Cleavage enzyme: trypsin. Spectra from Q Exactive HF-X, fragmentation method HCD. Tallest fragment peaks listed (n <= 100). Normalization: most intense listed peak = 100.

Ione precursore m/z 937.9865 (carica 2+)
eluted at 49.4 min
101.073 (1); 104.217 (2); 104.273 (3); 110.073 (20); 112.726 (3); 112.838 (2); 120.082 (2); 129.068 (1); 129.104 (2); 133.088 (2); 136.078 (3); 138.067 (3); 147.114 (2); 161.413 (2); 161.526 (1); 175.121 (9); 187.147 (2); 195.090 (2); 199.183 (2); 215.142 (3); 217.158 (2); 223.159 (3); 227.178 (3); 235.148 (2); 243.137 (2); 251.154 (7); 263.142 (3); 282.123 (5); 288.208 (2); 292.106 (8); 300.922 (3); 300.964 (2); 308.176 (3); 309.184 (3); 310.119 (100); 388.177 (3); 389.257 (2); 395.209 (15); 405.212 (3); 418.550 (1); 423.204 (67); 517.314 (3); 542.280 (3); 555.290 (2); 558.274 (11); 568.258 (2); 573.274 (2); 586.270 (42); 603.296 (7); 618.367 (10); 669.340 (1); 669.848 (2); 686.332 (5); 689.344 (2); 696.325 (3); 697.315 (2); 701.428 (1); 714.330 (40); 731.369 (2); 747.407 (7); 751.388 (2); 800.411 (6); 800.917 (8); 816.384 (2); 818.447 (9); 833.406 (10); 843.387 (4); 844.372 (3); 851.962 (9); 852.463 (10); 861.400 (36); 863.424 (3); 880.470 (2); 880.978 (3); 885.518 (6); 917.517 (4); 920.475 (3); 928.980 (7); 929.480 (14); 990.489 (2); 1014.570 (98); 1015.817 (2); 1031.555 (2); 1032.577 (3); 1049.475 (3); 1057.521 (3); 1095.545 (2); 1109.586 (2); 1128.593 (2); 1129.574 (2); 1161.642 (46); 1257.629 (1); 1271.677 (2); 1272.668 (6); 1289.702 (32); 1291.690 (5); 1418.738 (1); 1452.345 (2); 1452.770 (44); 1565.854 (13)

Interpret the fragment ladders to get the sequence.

The precursor sits at m/z 937.9865 with charge 2+, so the neutral mass is 1873.958 Da.

Start at 19.018 (water plus a proton) and follow the y series from the C-terminus:
y1 175.121: +156.103 = R
y2 288.208: +113.087 = L/I
y3 389.257: +101.049 = T
y4 517.314: +128.057 = Q
y5 618.367: +101.053 = T
y6 747.407: +129.040 = E
y7 818.447: +71.040 = A
y8 917.517: +99.070 = V
y9 1014.570: +97.053 = P
y10 1161.642: +147.072 = F
y11 1289.702: +128.060 = Q
y12 1452.770: +163.068 = Y
y13 1565.854: +113.084 = L/I
Gap between the last y ion and the whole peptide (MH+): 309.11 = an unresolved gap

b ions in order from the N-terminus, measured from a proton (1.007):
b? 310.119: +309.112 = an unresolved gap
b? 423.204: +113.085 = L/I
b? 586.270: +163.066 = Y
b? 714.330: +128.060 = Q
b? 861.400: +147.070 = F
b? 1057.521: +196.121 = a gap consistent with P + V

The steps fix <309.112>LYQFPVAETQTLR, where a mass stands for residues that they leave open. L = Leu or Ile.

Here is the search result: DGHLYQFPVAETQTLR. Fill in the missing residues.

DGH weighs 309.107, for the gap of 309.112.
Total: 1873.932 Da calculated, 1873.958 Da from the precursor.

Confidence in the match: 0.99
What each peak is:
m/z 175.121: y1
m/z 288.208: y2
m/z 389.257: y3
m/z 517.314: y4
m/z 618.367: y5
m/z 747.407: y6
m/z 818.447: y7
m/z 917.517: y8
m/z 1014.570: y9
m/z 1161.642: y10
m/z 1289.702: y11
m/z 1452.770: y12
m/z 1565.854: y13
m/z 851.962: y14(2+)
m/z 880.470: y15(2+)
m/z 310.119: b3
m/z 423.204: b4
m/z 586.270: b5
m/z 714.330: b6
m/z 861.400: b7
m/z 1057.521: b9
m/z 1272.668: y11-NH3
m/z 292.106: b3-H2O
m/z 568.258: b5-H2O
m/z 696.325: b6-H2O
m/z 843.387: b7-H2O
m/z 844.372: b7-NH3
m/z 282.123: a3
m/z 395.209: a4
m/z 558.274: a5
m/z 686.332: a6
m/z 833.406: a7
m/z 928.980: prec-H2O(2+)
m/z 929.480: prec-NH3(2+)
m/z 187.147: internal TL-CO
m/z 195.090: internal GH
m/z 215.142: internal TL
m/z 223.159: internal HL-CO
m/z 251.154: internal HL
m/z 308.176: internal GHL
m/z 542.280: internal HLYQ
m/z 101.073: immonium Q
m/z 110.073: immonium H
m/z 120.082: immonium F
m/z 136.078: immonium Y
m/z 852.463: y14(2+)+i
m/z 880.978: y15(2+)+i